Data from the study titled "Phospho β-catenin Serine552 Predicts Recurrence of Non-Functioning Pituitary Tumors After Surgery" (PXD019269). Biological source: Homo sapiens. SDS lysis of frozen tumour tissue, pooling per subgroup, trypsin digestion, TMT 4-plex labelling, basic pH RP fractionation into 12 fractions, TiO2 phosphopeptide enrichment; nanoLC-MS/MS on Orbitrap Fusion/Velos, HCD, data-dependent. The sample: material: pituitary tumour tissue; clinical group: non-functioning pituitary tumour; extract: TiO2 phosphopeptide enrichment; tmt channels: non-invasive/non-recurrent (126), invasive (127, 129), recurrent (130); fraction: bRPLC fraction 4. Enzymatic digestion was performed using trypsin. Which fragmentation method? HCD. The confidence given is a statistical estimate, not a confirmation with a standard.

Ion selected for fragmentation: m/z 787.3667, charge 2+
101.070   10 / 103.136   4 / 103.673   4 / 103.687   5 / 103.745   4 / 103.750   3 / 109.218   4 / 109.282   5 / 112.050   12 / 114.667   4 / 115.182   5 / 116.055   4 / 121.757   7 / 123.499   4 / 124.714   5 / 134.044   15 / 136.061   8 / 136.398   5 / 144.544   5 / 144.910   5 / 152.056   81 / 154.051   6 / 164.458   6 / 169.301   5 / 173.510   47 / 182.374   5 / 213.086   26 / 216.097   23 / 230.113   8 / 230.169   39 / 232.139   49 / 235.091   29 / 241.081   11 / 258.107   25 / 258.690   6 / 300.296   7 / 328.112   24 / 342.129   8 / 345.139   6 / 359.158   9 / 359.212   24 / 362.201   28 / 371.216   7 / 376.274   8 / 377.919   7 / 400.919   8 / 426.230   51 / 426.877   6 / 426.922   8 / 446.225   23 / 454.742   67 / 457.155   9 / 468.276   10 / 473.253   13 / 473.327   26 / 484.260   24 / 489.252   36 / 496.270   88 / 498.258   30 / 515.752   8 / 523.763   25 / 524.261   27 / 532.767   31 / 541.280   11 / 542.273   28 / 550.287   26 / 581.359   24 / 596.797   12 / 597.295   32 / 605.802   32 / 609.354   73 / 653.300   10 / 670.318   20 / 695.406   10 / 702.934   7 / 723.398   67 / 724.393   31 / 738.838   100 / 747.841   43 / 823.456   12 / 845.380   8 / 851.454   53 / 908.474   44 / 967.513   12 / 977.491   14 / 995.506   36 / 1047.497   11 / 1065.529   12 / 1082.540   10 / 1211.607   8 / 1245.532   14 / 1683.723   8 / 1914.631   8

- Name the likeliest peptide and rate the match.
  [+229.1629]-EHLNQGSSQETD
Reliability: 99%

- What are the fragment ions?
    101.07 imm Q
  134.04 y(1)
  216.10 int. SQ
  230.11 int. QE-CO
  230.17 cleaved tag
  235.09 y(2)
  258.11 int. QE
  345.14 int. SQE
  359.16 int. QET
  359.21 b(1)
  446.23 b(6)-NH3++
  454.74 b(6)++
  468.28 a(2)
  489.25 b(7)-H2O++
  496.27 b(2)
  498.26 b(7)++
  532.77 b(8)-H2O++
  581.36 a(3)
  596.80 b(9)-H2O++
  597.30 b(9)-NH3++
  605.80 b(9)++
  609.35 b(3)
  670.32 b(10)++
  695.41 a(4)
  723.40 b(4)
  823.46 a(5)
  851.45 b(5)
  908.47 b(6)
  967.51 a(7)
  977.49 b(7)-H2O
  995.51 b(7)
  1082.54 b(8)

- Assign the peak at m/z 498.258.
  The ion b(7)++ accounts for m/z 498.258: the first 7 residues (EHLNQGS), charge 2+.